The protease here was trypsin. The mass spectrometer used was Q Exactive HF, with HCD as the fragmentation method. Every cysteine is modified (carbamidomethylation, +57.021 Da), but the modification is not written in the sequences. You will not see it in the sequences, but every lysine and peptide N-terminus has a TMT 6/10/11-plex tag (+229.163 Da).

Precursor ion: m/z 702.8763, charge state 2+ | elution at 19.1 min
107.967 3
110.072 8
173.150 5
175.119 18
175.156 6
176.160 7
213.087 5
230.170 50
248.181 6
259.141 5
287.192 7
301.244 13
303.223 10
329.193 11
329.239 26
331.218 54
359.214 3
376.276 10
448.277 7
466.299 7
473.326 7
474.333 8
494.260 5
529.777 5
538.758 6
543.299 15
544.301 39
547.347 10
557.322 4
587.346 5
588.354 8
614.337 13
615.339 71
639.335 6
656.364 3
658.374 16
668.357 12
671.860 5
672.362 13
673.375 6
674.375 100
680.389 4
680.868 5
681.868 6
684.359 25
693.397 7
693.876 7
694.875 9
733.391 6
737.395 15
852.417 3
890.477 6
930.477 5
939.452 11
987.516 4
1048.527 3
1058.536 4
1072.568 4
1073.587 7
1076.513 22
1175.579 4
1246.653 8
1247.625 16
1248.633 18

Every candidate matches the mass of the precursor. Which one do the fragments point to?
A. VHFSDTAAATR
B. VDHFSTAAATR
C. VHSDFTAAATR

VHSDFTAAATR, candidate C. b and y ions matched to peaks: 10 for A, 8 for B and 12 for C.

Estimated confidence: almost certain
Matched peaks: 110.072 (H immonium), 175.119 (y1+), 230.170 (whole tag), 259.141 (y2-NH3+), 301.244 (a1+), 329.193 (y3-H2O+), 329.239 (b1+), 466.299 (b2+), 494.260 (b7++), 529.777 (b8++), 538.758 (y10++), 668.357 (b4+), 693.876 (p-H2O++), 737.395 (y7+), 852.417 (y8+), 939.452 (y9+), 987.516 (b7+), 1076.513 (y10+)